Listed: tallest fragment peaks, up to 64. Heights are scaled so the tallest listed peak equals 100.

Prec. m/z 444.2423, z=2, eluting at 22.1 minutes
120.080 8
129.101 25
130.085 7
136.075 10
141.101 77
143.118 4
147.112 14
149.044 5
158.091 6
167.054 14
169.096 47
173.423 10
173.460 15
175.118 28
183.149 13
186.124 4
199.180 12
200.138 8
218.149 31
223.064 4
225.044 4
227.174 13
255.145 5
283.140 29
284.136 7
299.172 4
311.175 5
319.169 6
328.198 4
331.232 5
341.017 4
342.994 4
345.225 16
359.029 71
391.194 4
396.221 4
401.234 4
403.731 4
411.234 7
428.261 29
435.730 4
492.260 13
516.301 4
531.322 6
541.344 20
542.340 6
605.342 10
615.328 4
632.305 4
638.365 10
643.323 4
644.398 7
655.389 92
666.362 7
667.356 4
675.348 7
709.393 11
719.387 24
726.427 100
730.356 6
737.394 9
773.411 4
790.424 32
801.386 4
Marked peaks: y1 = 175.118; y3 = 345.225; y4 = 492.260; y5 = 605.342; y6 = 719.387; y7 = 790.424; b2 = 169.096; b3 = 283.140; b4 = 396.221; y1-NH3 = 158.091; y3-NH3 = 328.198; y4-CH4SO = 428.261; y5-CH4SO = 541.344; y6-CH4SO = 655.389; y7-CH4SO = 726.427; a2 = 141.101; a3 = 255.145; parent-NH3^2 = 435.730; int. ANL = 299.172
Top hit: PANLM[Oxidation]GIR - 0.99
Elemental formula: C37H66N12O11S
Bonds covered: 6 of 7
Protein's organism: Fusobacterium nucleatum
Cleavage: one end was not made by the enzyme

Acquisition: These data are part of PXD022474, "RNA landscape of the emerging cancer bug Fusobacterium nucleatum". This one is from Fusobacterium nucleatum subsp. nucleatum ATCC 23726. The sample: strain: ATCC 23726. Protein cleavage by trypsin. Precursors were fragmented using HCD; instrument: Orbitrap Fusion.